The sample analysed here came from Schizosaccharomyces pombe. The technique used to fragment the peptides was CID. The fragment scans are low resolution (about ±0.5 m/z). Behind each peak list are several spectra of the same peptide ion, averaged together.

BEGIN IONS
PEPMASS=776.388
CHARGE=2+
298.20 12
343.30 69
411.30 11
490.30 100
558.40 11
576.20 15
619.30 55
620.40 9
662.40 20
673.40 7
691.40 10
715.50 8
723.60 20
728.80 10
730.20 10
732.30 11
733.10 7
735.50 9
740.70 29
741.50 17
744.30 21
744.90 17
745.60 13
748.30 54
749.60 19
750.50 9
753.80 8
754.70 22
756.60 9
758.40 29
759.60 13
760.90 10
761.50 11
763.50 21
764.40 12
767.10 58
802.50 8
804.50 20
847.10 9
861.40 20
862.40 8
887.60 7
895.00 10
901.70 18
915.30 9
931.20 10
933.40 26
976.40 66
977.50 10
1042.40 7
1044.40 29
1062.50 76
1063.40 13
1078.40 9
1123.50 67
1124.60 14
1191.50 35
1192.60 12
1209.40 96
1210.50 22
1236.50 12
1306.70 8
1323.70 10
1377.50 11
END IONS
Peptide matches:
  DLSLFDLEEFPAR (prob. 99%)
Chemical formula: C71H106N16O23
Explained intensity: 68%
Fragment ions: {"y3": 343.30, "y4": 490.30, "y5": 619.30, "y6": 748.30, "y7": 861.40, "y8": 976.40, "y9": 1123.50, "y10": 1236.50, "y11": 1323.70, "y11²⁺": 662.40, "b5": 576.20, "b6": 691.40, "b7": 804.50, "b8": 933.40, "b9": 1062.50, "b10": 1209.40, "b12": 1377.50, "b3-H2O": 298.20, "b6-H2O": 673.40, "b9-H2O": 1044.40, "b10-H2O": 1191.50, "p-H2O²⁺": 767.10, "y5+i": 620.40, "y7+i": 862.40, "y8+i": 977.50, "b9+i": 1063.40, "y9+i": 1124.60, "b10-H2O+i": 1192.60, "b10+i": 1210.50}